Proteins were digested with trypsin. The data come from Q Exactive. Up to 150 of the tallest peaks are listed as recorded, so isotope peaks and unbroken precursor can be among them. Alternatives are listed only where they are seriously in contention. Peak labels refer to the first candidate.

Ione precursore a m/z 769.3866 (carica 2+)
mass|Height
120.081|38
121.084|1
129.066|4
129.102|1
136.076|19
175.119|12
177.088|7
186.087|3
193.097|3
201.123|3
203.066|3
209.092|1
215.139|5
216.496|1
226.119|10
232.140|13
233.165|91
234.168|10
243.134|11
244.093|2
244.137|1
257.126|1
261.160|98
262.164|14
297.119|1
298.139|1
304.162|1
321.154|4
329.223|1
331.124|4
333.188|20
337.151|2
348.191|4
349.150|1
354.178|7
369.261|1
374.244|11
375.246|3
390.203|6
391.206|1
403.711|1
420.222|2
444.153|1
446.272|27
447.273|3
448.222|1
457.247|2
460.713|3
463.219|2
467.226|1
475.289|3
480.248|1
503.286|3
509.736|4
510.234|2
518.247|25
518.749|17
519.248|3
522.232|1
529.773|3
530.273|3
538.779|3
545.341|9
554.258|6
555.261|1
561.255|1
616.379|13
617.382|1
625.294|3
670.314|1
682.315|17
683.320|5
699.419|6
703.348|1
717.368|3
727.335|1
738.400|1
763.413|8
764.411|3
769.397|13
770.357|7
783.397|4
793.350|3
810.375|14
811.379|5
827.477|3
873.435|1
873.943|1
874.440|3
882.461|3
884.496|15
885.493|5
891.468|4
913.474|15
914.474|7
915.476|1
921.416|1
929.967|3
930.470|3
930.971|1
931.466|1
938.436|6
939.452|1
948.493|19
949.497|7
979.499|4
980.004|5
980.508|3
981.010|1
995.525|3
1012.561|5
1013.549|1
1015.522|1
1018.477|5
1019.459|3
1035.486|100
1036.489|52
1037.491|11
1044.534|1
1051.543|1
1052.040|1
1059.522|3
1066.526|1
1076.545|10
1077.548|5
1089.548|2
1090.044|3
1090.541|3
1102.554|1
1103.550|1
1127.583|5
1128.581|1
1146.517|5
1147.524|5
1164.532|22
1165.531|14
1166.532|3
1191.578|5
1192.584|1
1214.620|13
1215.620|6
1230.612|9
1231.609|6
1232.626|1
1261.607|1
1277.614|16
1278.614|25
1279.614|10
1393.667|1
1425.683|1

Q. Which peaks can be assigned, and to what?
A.
imm. F: 120.081
imm. F iso1: 121.084
int GA: 129.066
imm. Y: 136.076
y(1): 175.119
int QG: 186.087
int IE-CO: 215.139
int PQ: 226.119
a(2): 233.165
a(2) iso1: 234.168
int IE: 243.134
int IE iso1: 244.137
int QQ: 257.126
b(2): 261.160
b(2) iso1: 262.164
y(2): 304.162
int PQQ: 354.178
b(3): 374.244
b(3) iso1: 375.246
int FIE: 390.203
int FIE iso1: 391.206
y(8)-H2O++: 460.713
y(3): 467.226
a(4): 475.289
b(4): 503.286
y(9)-NH3++: 509.736
y(9)-NH3++ iso1: 510.234
y(9)++: 518.247
y(9)++ iso1: 518.749
y(9)++ iso2: 519.248
y(4): 554.258
y(4) iso1: 555.261
y(5): 625.294
y(6): 682.315
y(6) iso1: 683.320
y(7)-NH3: 793.350
y(7): 810.375
y(7) iso1: 811.379
b(8): 913.474
b(8) iso1: 914.474
b(8) iso2: 915.476
y(8): 938.436
y(9): 1035.486
y(9) iso1: 1036.489
y(9) iso2: 1037.491
y(10)-H2O: 1146.517
y(10)-H2O iso1: 1147.524
y(10): 1164.532
y(10) iso1: 1165.531
y(10) iso2: 1166.532
y(11): 1277.614
y(11) iso1: 1278.614
y(11) iso2: 1279.614

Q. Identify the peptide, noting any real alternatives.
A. IFIEPQQGASYER
ID confidence: secure, 99%
Runners-up: -

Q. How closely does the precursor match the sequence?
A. By calculation the m/z is 769.3859, which means an error of +0.9 ppm.

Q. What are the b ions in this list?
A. b2, b3, b4 and b8.